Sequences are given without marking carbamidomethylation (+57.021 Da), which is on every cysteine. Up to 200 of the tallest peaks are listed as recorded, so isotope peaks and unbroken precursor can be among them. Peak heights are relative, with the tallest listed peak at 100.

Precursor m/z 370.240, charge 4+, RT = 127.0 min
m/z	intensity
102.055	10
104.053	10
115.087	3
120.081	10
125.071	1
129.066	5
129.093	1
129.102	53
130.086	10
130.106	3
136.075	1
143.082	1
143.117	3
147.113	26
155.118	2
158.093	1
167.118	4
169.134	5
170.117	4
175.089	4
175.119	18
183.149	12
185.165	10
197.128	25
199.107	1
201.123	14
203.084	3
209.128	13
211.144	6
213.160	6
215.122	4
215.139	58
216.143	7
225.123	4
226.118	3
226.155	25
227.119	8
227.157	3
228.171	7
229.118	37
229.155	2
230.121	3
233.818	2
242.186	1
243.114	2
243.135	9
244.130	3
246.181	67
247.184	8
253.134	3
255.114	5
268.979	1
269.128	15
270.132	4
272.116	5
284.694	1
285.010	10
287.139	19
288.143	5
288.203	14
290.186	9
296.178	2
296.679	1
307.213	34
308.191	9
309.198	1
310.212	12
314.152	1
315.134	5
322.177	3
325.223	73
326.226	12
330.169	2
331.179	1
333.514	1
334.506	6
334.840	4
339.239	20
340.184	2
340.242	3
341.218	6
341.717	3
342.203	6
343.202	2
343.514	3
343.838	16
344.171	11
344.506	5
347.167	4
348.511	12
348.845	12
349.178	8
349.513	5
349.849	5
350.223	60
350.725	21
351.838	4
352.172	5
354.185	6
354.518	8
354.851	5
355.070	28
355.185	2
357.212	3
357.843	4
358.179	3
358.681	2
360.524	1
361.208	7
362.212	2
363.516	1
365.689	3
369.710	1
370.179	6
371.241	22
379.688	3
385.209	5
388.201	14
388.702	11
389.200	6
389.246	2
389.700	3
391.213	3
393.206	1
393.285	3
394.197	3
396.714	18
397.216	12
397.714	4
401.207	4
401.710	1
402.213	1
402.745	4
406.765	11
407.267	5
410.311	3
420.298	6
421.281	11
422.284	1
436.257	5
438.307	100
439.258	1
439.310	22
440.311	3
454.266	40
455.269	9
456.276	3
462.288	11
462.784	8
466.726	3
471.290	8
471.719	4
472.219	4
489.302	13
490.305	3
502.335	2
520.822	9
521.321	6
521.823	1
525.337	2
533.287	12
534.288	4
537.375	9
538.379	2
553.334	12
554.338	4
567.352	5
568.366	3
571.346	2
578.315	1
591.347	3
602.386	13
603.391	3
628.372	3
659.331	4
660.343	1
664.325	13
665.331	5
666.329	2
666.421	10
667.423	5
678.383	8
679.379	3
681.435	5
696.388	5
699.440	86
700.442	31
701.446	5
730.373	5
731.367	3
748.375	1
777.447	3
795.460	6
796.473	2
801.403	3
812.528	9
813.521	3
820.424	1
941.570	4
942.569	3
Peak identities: y1 (147.113), y2 (246.181), y3 (361.208), y4 (489.302), y5 (602.386), y6 (699.440), y6++ (350.223), y6+++ (233.818), y7 (812.528), y7++ (406.765), y8 (941.570), y8++ (471.290), y9++ (520.822), b2 (226.155), b3 (325.223), b4 (438.307), b5 (537.375), b6 (666.421), y1-H2O (129.102), y1-NH3 (130.086), y2-H2O (228.171), y2-NH3 (229.155), y3-H2O (343.202), y6-H2O (681.435), y6-H2O++ (341.218), b2-NH3 (209.128), b3-H2O (307.213), b4-H2O (420.298), b4-NH3 (421.281), b4-NH3++ (211.144), a4 (410.311), int(PV-CO) (169.134), int(VL-CO) (185.165), int(PV) (197.128), int(VE-CO) (201.123), int(VL) (213.160), int(EI-CO) (215.139), int(EI-H2O) (225.123), int(VE) (229.118), int(LK) (242.186), int(EI) (243.135), int(KD) (244.130), int(PVL) (310.212), int(EIP-H2O) (322.177), int(PLK) (339.239), int(EIP) (340.184), int(LVE) (342.203), int(LKD) (357.212), int(VEIP) (439.258), int(PLKD) (454.266), int(PLKDV) (553.334), Imm-E (102.055), y1-H2O isotope (130.106), int(EI-CO) isotope (216.143), b2 isotope (227.157), int(VE) isotope (230.121), y2 isotope (247.184), b3 isotope (326.226), int(PLK) isotope (340.242), y6-H2O++ isotope (341.717), y6++ isotope (350.725), y3 isotope (362.212), y7++ isotope (407.267), b4-NH3 isotope (422.284), b4 isotope (439.310), b4 2nd isotope (440.311), int(PLKD) isotope (455.269), int(PLKD) 2nd isotope (456.276), y4 isotope (490.305), y9++ isotope (521.321), y9++ 2nd isotope (521.823), b5 isotope (538.379), int(PLKDV) isotope (554.338), y5 isotope (603.391), b6 isotope (667.423), y6 isotope (700.442), y6 2nd isotope (701.446), y8 isotope (942.569)
First choice: KPVLVEIPLKDVK
Estimated confidence: near certain, 99%
Intensity explained: 64%
Bonds covered: 11 of 12
Order not fixed by the main ion series: K1-P2

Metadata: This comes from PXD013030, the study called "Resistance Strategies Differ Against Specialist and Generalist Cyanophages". The sample: organism: Synechococcus; treatment: cyanophage infection. The digestion used trypsin. Instrument and fragmentation method: Q Exactive, HCD.